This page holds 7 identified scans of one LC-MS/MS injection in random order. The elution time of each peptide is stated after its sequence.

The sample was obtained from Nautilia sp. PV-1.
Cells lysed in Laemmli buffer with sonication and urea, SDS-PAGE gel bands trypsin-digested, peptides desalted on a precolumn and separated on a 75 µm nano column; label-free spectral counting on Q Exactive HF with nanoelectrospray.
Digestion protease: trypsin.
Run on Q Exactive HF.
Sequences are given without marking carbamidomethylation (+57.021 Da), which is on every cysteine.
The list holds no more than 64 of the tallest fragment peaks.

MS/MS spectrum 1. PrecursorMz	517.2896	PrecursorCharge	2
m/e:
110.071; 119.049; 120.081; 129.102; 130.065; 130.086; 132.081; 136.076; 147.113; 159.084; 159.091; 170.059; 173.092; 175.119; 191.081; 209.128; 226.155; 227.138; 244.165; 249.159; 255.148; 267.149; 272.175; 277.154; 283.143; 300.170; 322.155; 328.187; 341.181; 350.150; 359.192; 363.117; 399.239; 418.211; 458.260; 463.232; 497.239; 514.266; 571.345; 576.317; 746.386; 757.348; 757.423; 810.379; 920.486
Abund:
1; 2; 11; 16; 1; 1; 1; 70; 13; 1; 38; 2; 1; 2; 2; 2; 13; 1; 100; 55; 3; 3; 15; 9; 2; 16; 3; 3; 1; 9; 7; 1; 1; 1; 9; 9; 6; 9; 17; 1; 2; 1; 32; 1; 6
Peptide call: LYWLVDPK (high, 99%)
Peaks accounted for:
129.102 y1-H2O+
130.086 y1-NH3+
136.076 immonium Y
147.113 y1+
159.091 immonium W
226.155 y2-H2O+
227.138 y2-NH3+
244.165 y2+
249.159 a2+
272.175 internal WL-CO
277.154 b2+
300.170 internal WL
322.155 internal YW-CO
328.187 internal LVD
341.181 y3-H2O+
350.150 internal YW
359.192 y3+
399.239 internal WLV
458.260 y4+
463.232 b3+
514.266 internal WLVD
571.345 y5+
576.317 b4+
757.423 y6+
920.486 y7+
Elution time: 126.3 minutes

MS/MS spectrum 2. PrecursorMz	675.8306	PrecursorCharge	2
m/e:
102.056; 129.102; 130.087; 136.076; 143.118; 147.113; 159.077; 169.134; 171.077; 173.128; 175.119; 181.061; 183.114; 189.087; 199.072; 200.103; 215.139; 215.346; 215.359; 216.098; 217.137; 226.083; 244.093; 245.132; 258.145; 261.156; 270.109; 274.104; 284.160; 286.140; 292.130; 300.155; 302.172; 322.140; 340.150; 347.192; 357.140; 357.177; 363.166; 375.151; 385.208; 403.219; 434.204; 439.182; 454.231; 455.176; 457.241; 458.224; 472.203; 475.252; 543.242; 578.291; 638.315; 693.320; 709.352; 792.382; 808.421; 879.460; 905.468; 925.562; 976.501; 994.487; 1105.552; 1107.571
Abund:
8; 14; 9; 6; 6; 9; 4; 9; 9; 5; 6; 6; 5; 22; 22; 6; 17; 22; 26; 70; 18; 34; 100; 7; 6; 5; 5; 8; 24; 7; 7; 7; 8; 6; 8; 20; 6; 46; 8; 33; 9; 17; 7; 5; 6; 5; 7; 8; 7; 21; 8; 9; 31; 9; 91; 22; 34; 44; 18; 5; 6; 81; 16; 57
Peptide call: NELDAVAYQAEK (high, 99%)
Peaks accounted for:
102.056 immonium E
129.102 y1-H2O+
130.087 y1-NH3+
136.076 immonium Y
147.113 y1+
200.103 internal QA
216.098 a2+
226.083 b2-H2O+
244.093 b2+
258.145 y2-H2O+
286.140 internal DAV
292.130 internal YQ
300.155 internal LDA
340.150 b3-NH3+
347.192 y3+
357.177 b3+
363.166 internal AYQ
434.204 internal AYQA
455.176 b4-NH3+
457.241 y4-H2O+
458.224 y4-NH3+
472.203 b4+
475.252 y4+
543.242 b5+
638.315 y5+
709.352 y6+
808.421 y7+
879.460 y8+
994.487 y9+
1107.571 y10+
Probable co-eluting peptide: LMEAIVDSNTTR [z=2] - y1+ 175.119, b2+ 245.132, y5+ 578.291, y6+ 693.320, y7+ 792.382, y8+ 905.468, y9+ 976.501, y10+ 1105.552
Elution time: 72.2 minutes

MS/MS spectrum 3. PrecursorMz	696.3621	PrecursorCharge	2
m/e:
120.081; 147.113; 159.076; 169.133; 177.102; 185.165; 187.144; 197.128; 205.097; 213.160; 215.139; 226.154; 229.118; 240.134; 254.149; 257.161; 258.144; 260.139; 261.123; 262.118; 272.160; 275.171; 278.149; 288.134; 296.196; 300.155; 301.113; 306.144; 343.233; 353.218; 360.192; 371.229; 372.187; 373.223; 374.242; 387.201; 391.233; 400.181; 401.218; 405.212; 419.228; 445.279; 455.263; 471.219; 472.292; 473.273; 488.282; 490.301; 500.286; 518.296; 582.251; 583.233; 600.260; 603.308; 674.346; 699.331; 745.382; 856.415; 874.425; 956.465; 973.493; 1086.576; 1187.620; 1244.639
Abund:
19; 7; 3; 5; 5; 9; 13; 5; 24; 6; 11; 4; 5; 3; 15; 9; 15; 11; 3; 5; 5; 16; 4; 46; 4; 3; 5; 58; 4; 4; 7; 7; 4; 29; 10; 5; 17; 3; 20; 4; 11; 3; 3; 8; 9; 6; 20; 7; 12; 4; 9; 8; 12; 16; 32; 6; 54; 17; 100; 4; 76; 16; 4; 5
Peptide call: FGTLVEAADNVQK (high, 99%)
Peaks accounted for:
120.081 immonium F
147.113 y1+
159.076 internal GT
177.102 a2+
185.165 internal LV-CO
187.144 internal TL-CO
197.128 internal TL-H2O
205.097 b2+
213.160 internal LV
215.139 internal TL
229.118 internal VE
254.149 internal GTL-H2O
257.161 y2-H2O+
258.144 y2-NH3+
272.160 internal GTL
275.171 y2+
278.149 a3+
288.134 b3-H2O+
300.155 internal VEA
301.113 internal ADN
306.144 b3+
371.229 internal GTLV
374.242 y3+
391.233 a4+
400.181 internal ADNV
401.218 b4-H2O+
419.228 b4+
488.282 y4+
490.301 a5+
500.286 b5-H2O+
518.296 b5+
603.308 y5+
674.346 y6+
745.382 y7+
856.415 y8-H2O+
874.425 y8+
956.465 y9-NH3+
973.493 y9+
1086.576 y10+
1187.620 y11+
1244.639 y12+
Elution time: 84.0 minutes

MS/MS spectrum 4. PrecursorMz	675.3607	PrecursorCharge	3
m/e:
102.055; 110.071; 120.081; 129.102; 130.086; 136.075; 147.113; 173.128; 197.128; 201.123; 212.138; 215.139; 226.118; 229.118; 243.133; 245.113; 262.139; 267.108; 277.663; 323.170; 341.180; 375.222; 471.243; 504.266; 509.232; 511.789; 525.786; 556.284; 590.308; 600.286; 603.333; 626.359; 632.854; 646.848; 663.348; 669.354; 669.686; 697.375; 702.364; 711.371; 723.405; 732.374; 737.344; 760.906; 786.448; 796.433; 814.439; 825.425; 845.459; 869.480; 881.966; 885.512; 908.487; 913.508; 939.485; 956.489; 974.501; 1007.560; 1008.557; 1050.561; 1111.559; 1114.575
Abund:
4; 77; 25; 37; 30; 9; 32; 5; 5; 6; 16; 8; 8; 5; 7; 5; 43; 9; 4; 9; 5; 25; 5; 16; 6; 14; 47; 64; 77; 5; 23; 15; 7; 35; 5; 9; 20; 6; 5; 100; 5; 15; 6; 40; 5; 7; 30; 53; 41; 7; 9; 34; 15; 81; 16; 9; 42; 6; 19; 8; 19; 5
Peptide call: INRLEETVHSLEVELDK (high, 99%)
Peaks accounted for:
102.055 immonium E
110.071 immonium H
129.102 y1-H2O+
130.086 y1-NH3+
147.113 y1+
173.128 internal TV-CO
201.123 internal TV
215.139 internal LE-CO
229.118 internal EV
243.133 internal LE
245.113 y2-NH3+
262.139 y2+
375.222 y3+
471.243 internal LEVE
504.266 y4+
590.308 b10++
603.333 y5+
626.359 b5+
646.848 b11++
669.354 p-H2O+++
669.686 p-NH3+++
702.364 b12-H2O++
711.371 b12++
732.374 y6+
760.906 b13++
825.425 b14++
845.459 y7+
881.966 b15++
939.485 b16++
Elution time: 132.2 minutes

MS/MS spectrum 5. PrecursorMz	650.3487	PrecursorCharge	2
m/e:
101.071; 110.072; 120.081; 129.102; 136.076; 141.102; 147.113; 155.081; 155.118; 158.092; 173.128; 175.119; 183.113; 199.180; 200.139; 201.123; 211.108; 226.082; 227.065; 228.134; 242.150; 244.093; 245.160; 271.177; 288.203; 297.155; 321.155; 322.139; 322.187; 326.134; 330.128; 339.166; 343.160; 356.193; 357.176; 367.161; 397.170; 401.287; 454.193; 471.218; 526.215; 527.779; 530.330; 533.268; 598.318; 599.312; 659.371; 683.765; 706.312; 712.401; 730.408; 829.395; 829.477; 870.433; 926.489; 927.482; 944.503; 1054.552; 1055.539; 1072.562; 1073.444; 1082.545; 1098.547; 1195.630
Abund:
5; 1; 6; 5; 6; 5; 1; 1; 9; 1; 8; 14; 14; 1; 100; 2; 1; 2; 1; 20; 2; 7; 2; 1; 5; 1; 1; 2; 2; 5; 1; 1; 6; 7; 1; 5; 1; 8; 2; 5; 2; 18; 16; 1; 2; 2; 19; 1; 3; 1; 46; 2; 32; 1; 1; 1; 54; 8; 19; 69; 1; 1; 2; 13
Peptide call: NIQDVAEEILR (high, 99%)
Peaks accounted for:
101.071 immonium Q
158.092 y1-NH3+
175.119 y1+
200.139 a2+
211.108 b2-NH3+
228.134 b2+
242.150 internal IQ
244.093 internal QD
271.177 y2-NH3+
288.203 y2+
330.128 internal AEE
339.166 b3-NH3+
343.160 internal QDV
356.193 b3+
357.176 internal IQD
401.287 y3+
454.193 b4-NH3+
471.218 b4+
527.779 y9-H2O++
530.330 y4+
659.371 y5+
712.401 y6-H2O+
730.408 y6+
829.477 y7+
926.489 y8-H2O+
927.482 y8-NH3+
944.503 y8+
1054.552 y9-H2O+
1055.539 y9-NH3+
1072.562 y9+
Elution time: 134.5 minutes

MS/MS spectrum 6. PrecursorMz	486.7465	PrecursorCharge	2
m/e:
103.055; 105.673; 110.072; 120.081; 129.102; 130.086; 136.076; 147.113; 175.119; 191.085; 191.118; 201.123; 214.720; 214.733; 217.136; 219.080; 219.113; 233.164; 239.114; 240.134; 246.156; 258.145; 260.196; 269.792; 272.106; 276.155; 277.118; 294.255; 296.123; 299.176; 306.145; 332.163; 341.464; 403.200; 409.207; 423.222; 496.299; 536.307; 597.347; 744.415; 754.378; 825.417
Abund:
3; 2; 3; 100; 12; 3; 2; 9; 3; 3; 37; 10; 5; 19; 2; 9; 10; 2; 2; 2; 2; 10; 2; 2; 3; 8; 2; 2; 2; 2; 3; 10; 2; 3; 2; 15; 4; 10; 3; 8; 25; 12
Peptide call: FASMLFEK (high, 99%)
Peaks accounted for:
120.081 immonium F
129.102 y1-H2O+
130.086 y1-NH3+
147.113 y1+
191.085 internal SM-CO
191.118 a2+
219.080 internal SM
219.113 b2+
258.145 y2-H2O+
276.155 y2+
277.118 internal FE
306.145 b3+
332.163 internal SML
403.200 internal ASML
423.222 y3+
536.307 y4+
754.378 y6+
825.417 y7+
Elution time: 106.1 minutes

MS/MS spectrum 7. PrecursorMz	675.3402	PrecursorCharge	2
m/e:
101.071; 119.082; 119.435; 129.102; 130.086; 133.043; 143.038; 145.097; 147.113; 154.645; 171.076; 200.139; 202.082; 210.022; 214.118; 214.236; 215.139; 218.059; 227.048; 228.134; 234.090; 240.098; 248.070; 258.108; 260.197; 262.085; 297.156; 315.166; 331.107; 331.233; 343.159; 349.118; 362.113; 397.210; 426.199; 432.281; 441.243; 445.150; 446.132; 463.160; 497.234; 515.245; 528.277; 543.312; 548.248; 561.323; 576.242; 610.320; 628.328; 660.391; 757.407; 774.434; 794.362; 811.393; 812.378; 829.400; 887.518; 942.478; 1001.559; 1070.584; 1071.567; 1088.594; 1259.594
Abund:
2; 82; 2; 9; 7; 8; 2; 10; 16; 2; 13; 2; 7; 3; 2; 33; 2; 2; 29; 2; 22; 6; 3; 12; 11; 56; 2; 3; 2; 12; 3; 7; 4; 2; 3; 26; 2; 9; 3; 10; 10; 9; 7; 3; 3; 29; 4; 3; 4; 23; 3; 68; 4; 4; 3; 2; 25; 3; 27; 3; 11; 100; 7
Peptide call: TCSNINVETAIK (high, 99%)
Peaks accounted for:
129.102 y1-H2O+
130.086 y1-NH3+
133.043 immonium C(cam)
147.113 y1+
200.139 internal NI-CO
202.082 internal SN
214.118 internal NV
228.134 internal NI
234.090 a2+
248.070 internal CS
260.197 y2+
262.085 b2+
297.156 internal SNI-H2O
315.166 internal SNI
331.107 b3-H2O+
331.233 y3+
343.159 internal NVE
349.118 b3+
362.113 internal CSN
432.281 y4+
441.243 internal NINV
445.150 b4-H2O+
446.132 b4-NH3+
463.160 b4+
543.312 y5-H2O+
548.248 a5+
561.323 y5+
576.242 b5+
660.391 y6+
757.407 y7-NH3+
774.434 y7+
887.518 y8+
1001.559 y9+
1070.584 y10-H2O+
1071.567 y10-NH3+
1088.594 y10+
Elution time: 68.6 minutes